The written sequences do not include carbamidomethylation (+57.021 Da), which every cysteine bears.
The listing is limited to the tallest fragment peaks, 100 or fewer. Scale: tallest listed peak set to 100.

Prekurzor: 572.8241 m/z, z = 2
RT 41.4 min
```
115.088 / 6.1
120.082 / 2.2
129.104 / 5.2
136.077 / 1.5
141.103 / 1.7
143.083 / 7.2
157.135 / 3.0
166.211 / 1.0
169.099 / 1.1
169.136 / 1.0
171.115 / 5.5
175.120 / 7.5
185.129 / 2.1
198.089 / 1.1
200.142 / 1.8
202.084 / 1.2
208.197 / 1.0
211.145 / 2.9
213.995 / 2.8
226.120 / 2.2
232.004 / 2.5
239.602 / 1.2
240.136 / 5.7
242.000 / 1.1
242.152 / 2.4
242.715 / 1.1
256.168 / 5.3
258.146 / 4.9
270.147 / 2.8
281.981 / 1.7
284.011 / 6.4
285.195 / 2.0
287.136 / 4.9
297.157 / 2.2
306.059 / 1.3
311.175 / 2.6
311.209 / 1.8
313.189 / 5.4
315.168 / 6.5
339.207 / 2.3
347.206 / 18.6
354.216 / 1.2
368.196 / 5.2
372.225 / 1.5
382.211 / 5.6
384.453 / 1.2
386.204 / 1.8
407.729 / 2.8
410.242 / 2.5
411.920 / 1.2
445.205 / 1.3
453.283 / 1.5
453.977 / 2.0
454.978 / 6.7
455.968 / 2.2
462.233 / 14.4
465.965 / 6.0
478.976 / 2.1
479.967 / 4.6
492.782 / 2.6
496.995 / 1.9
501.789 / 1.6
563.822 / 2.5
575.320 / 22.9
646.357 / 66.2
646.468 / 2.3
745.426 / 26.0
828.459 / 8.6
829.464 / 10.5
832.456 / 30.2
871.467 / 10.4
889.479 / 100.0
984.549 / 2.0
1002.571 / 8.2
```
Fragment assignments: y1 +R at 175.120 | y3 +TA at 347.206 | y4 +D at 462.233 | y5 +L at 575.320 | y6 +A at 646.357 | y7 +V at 745.426 | y8 +S at 832.456 | y9 +G at 889.479 | y10 +I at 1002.571 | y10 2+ at 501.789 | b2 +AA at 143.083 | b3 +I at 256.168 | b4 +G at 313.189 | y4-NH3 at 445.205 | y6-NH3 2+ at 315.168 | y8-H2O 2+ at 407.729 | y9-H2O at 871.467 | y10-H2O at 984.549 | y10-H2O 2+ at 492.782 | b5-H2O at 382.211 | a2 at 115.088 | a4 at 285.195 | precursor-H2O 2+ at 563.822 | internal AI-CO at 157.135 | internal IG at 171.115 | internal AI at 185.129 | internal IGS-H2O at 240.136 | internal AIG at 242.152 | internal IGS at 258.146
Candidates, best first:
#1 AAIGSVALDTAR, probability 99%
Modified residues: none | Theoretical neutral mass: 1143.6248 Da | Bond coverage: 9 of 11 | Protein: Sodium/hydrogen exchanger 9B2 (SLC9B2, Q86UD5)

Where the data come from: Species: Homo sapiens. Fragmentation type: HCD.